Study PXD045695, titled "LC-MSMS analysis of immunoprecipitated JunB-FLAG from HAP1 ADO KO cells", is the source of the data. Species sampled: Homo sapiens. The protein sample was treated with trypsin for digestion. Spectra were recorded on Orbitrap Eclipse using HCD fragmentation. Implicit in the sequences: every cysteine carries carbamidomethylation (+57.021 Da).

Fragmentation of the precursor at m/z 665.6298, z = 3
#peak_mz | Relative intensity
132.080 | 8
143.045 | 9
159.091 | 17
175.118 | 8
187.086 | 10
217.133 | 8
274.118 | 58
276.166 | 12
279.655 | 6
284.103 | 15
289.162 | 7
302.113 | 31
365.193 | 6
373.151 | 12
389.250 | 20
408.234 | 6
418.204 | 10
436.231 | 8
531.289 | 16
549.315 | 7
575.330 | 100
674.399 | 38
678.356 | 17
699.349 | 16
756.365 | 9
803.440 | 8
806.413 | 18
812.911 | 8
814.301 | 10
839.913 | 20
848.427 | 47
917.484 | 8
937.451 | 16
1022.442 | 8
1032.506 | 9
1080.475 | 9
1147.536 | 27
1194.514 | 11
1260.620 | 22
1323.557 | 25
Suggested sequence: CKAYMCPFMQFIEGGR
Assignment confidence: 0.90
Molecular formula: C87H131N23O23S4 | Monoisotopic mass: 1993.8671 Da | Precursor error: +0.2 ppm | Bond coverage: 8 of 15 | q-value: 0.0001 | Precursor neutral mass: 1993.868 Da | Order not shown by the fragments: C1-C6, P7-F8
Assignments:
| m/z | ion |
|---|---|
| 806.413 | y(7) |
| 678.356 | y(6) |
| 531.289 | y(5) |
| 937.451 | y(8) |
| 814.301 | b(6) |
| 418.204 | y(4) |
| 175.118 | y(1) |
| 289.162 | y(3) |